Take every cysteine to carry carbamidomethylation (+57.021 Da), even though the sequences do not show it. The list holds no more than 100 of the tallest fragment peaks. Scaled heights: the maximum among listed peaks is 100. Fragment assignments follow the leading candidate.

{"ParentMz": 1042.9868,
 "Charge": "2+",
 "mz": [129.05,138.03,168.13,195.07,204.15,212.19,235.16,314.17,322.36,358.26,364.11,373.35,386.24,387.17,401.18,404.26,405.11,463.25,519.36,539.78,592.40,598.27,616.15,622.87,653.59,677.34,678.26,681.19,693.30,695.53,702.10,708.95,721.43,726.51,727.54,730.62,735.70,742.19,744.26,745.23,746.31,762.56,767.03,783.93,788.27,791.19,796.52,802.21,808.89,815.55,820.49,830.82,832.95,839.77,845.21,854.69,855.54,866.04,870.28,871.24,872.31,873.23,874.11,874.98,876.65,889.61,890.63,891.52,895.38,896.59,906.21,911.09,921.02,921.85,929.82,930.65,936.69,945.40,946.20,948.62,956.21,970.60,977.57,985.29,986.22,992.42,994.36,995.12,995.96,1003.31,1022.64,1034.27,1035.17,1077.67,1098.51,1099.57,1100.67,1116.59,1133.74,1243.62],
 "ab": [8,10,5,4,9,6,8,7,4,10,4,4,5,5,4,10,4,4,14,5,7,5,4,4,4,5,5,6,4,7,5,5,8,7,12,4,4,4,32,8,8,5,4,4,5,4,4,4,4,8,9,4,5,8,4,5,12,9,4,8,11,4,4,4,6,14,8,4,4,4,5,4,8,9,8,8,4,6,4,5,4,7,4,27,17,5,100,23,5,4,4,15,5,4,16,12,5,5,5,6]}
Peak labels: y3 at 404.26; y4 at 519.36; y6 at 744.26; y7 at 872.31; y9 at 1098.51; b3 at 358.26; b5 at 592.40; b6 at 721.43; b7 at 820.49; y3-H2O at 386.24; y6-H2O at 726.51; y6-NH3 at 727.54; y14-H3PO4++ at 815.55; b2-H2O at 212.19; b8-H3PO4 at 889.61; b11-H3PO4 at 1243.62; y7-NH3 or y14-H2O++ at 855.54; p-H3PO4++ at 994.36; p-H2O++ at 1034.27; y3 13C at 405.11; y6 13C at 745.23; y7 13C at 873.23; b8-H3PO4 13C at 890.63; y9 13C at 1099.57
Candidate peptides: {"KTQPHEVS[Phospho]PEQPKDQEK": "99%"}
Mods: phosphorylation on S8
Theoretical neutral mass: 2083.9576 Da
Explained intensity: 43%
Protein: Protein piccolo (PCLO, Q9Y6V0)

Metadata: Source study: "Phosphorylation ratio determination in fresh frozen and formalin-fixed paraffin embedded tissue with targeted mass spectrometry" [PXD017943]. Sample source (organism): Homo sapiens. Sample details: material: fresh frozen brain tissue; clinical group: normal brain. Tandem mass spectra were obtained on Orbitrap Fusion Lumos. Fragments were measured at unit resolution, so match them within 0.5 m/z.